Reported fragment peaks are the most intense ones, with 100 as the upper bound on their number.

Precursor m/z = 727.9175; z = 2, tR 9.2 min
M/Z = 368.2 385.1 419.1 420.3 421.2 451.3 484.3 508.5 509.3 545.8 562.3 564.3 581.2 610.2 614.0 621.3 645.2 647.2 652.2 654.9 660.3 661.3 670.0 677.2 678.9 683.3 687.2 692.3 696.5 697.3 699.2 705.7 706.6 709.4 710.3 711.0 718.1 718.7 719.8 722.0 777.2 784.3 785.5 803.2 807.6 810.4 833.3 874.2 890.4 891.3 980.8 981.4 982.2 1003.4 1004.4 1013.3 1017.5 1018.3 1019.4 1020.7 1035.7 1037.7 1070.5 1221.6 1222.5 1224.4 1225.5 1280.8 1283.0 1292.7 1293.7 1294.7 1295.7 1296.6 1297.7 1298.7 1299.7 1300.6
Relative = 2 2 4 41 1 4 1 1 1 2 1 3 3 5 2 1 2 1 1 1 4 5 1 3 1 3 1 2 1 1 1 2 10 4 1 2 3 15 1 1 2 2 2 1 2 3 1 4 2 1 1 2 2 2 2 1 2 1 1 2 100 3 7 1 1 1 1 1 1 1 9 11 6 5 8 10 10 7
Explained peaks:
ion	m/z
y3 +PLR	385.1
y5 +PV	581.2
y7 +GA	709.4
y8 +T	810.4
y10 +PQ	1035.7
b1 +[+304.2054]-D	420.3
b6	874.2
b8 +PV	1070.5
y3-NH3	368.2
y5-NH3	564.3
precursor-H2O 2+	718.7
b1 isotope	421.2
y7 isotope	710.3
Proposed peptides:
1) [+304.2054]-DPQTGAPVPLR, probability 99%
PTMs: an iTRAQ 8-plex tag on the N-terminus
Elemental formula: C57[13C]7H107N18[15N]O19
Monoisotopic mass: 1453.8196 Da
Matched intensity: 51%
Bonds covered: 5 of 10
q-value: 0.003
Neutral mass: 1453.820 Da

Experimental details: The sample under study is from Saccharomyces cerevisiae. The digest was prepared with trypsin. Spectra were acquired by CID fragmentation. The fragment scans are low resolution (about ±0.5 m/z).